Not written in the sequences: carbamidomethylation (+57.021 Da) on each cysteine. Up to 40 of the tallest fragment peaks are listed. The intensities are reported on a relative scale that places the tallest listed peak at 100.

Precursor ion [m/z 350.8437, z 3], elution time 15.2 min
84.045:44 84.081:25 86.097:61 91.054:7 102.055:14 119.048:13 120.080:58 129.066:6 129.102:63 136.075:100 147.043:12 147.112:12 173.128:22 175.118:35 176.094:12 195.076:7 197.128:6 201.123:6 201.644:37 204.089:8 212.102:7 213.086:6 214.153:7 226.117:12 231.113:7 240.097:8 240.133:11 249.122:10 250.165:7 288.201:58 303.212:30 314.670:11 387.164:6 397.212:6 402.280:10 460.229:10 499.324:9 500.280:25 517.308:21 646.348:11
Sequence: QEFEDVKR - secure
Modified residues: none
Molecular formula: C45H71N13O16
Error: -4.7 ppm
Share of listed intensity explained: 41%
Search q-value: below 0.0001
Source protein: Uncharacterized protein (NITMOv2_0954, A0A0K2G8V4)
Observed mass: 1049.509 Da
What each peak is: 84.045 = immonium E-H2O; 84.081 = immonium K-NH3; 102.055 = immonium E; 120.080 = immonium F; 175.118 = y1; 201.644 = y3(2+); 240.097 = b2-H2O; 303.212 = y2; 314.670 = y5-H2O(2+); 387.164 = b3-H2O; 397.212 = y6(2+); 402.280 = y3; 500.280 = y4-NH3; 517.308 = y4; 646.348 = y5

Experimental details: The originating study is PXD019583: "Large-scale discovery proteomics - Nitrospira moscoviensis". This sample is of Nitrospira moscoviensis origin. Recorded for this sample: run type: fraction series; strain: M-1; genome: NZ_CP011801.1; material: cells; medium: NOB mineral salts medium with nitrite; setting: membrane bioreactor, steady state; extract: soluble protein fraction, high pH reversed-phase fractionated; fraction: high pH fraction 8. The digest was prepared with trypsin. Data were collected on Q Exactive.